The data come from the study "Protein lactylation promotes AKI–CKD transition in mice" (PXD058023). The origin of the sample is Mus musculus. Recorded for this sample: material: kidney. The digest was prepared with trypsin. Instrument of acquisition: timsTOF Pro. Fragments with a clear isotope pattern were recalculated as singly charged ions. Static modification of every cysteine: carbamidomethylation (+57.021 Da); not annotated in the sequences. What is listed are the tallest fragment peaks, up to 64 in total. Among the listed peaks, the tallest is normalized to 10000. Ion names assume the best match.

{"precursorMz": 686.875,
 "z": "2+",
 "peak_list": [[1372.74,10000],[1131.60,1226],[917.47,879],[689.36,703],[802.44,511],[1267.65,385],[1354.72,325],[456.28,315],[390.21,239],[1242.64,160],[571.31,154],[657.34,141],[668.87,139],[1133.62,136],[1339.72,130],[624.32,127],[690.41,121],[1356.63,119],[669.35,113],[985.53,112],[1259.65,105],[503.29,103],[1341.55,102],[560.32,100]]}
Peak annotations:
ion	m/z
y3 +SQR	390.21
y4 +L	503.29
y5 +G	560.32
y6 +E	689.36
y7 +L	802.44
y8 +D	917.47
y9 +K(hib)	1131.60
y10 +Q	1259.65
b3 +LQK(hib)	456.28
b4 +D	571.31
y10-NH3	1242.64
parent	1372.74
Rank 1: LQK(hib)DLEGLSQR
P(correct): 0.90
Mods: hydroxyisobutyrylation on K3
Molecular formula: C58H101N17O21
Share of listed intensity explained: 88%
Bonds covered: 8 of 10
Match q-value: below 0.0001
Species: Mus musculus
Measured neutral mass: 1371.735 Da